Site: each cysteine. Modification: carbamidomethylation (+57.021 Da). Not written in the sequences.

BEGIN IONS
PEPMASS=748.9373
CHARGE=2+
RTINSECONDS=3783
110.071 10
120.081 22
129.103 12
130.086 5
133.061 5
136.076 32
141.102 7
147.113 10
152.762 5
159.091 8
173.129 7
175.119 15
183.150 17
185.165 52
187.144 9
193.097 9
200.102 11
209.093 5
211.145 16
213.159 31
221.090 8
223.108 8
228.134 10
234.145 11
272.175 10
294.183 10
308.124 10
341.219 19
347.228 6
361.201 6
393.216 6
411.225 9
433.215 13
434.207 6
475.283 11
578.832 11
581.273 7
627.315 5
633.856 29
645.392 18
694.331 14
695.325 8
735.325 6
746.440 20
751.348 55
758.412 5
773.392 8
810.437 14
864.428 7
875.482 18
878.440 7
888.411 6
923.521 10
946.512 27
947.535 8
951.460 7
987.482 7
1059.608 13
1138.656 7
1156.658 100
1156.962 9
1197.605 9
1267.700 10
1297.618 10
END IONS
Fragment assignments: 147.113 -> y1 +K, 234.145 -> y2 +S, 347.228 -> y3 +L, 475.283 -> y4 +Q, 645.392 -> y6 +GL, 746.440 -> y7 +T, 875.482 -> y8 +E, 946.512 -> y9 +A, 1059.608 -> y10 +L, 1156.658 -> y11 +P, 578.832 -> y11++, 213.159 -> b2 +IV, 341.219 -> b3 +Q, 129.103 -> y1-H2O, 130.086 -> y1-NH3, 1138.656 -> y11-H2O, 1267.700 -> y12-NH3, 633.856 -> y12-H2O++, 185.165 -> a2, 183.150 -> internal PL-CO, 211.145 -> internal PL, 228.134 -> internal VQ, 411.225 -> internal PLAE
Sequences that fit:
1. IVQPLAETGLQLSK (99%)
PTMs: none
Theoretical neutral mass: 1495.8610 Da
Precursor error: -0.6 ppm
Explained intensity: 52%
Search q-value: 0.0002
Source protein: Acyl-CoA dehydrogenase family member 11 (ACAD11, Q709F0)
Protein positions: 343-356
Protein's organism: Homo sapiens
Neutral mass: 1495.860 Da
Cleavage: one end was not made by the enzyme
Order not shown by the fragments: I1-V2, G9-L10

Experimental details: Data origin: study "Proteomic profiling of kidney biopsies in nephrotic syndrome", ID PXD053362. Organism of origin: Homo sapiens. The sample: material: laser-microdissected kidney biopsy tissue (FFPE); clinical group: idiopathic nephrotic syndrome. Peptides were produced with trypsin as the protease. Fragmentation was carried out by HCD, with Orbitrap Exploris 480 as the instrument.